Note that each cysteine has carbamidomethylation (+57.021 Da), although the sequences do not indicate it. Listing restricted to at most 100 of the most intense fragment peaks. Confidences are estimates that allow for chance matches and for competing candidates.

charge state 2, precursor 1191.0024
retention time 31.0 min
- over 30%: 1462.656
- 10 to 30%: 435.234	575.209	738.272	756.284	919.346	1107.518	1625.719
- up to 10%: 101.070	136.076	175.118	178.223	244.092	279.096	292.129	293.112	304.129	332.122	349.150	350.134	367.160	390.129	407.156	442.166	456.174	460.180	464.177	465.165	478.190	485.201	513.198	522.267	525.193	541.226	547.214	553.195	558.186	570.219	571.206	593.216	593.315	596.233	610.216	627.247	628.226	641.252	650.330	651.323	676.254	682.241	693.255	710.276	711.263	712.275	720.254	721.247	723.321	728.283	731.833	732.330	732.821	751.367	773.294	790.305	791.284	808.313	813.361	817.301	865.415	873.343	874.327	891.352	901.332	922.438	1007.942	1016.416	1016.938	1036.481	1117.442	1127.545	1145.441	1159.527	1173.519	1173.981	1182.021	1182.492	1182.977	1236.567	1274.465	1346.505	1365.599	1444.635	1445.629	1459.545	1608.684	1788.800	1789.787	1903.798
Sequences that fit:
#1 EGYQDYYPEEANGNTGASPYR, probability 0.99
Mods: none; Formula: C103H141N27O39; Mass error: +0.9 ppm; Neutral mass: 2379.990 Da; Order taken from the database: E1-Y3, G16-A17, P19-Y20
Fragment annotation: {"101.070": "imm(Q)", "136.076": "imm(Y)", "175.118": "y1", "244.092": "int(QD)", "279.096": "int(DY)", "292.129": "int(YQ)", "332.122": "b3-H2O", "349.150": "int(GYQ)", "350.134": "b3", "407.156": "int(YQD)", "435.234": "y3", "460.180": "b4-H2O", "464.177": "int(GYQD)", "478.190": "b4", "522.267": "y4", "541.226": "int(PEEAN)", "570.219": "int(YQDY)", "575.209": "b5-H2O", "593.216": "b5", "650.330": "y6", "723.321": "y14-NH3²⁺", "731.833": "y14²⁺", "732.330": "y14²⁺ M+1", "738.272": "b6-H2O", "751.367": "y7", "756.284": "b6", "813.361": "y15²⁺", "865.415": "y8", "891.352": "a7", "901.332": "b7-H2O", "919.346": "b7", "922.438": "y9", "1036.481": "y10", "1107.518": "y11", "1117.442": "a9", "1145.441": "b9", "1182.492": "precursor-NH3²⁺", "1236.567": "y12", "1365.599": "y13", "1444.635": "y14-H2O", "1445.629": "y14-NH3", "1462.656": "y14", "1608.684": "y15-NH3", "1625.719": "y15", "1788.800": "y16", "1903.798": "y17"}

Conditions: Conditions of this sample: run type: standard. Fragmentation: HCD. Origin: chemical peptide synthesis.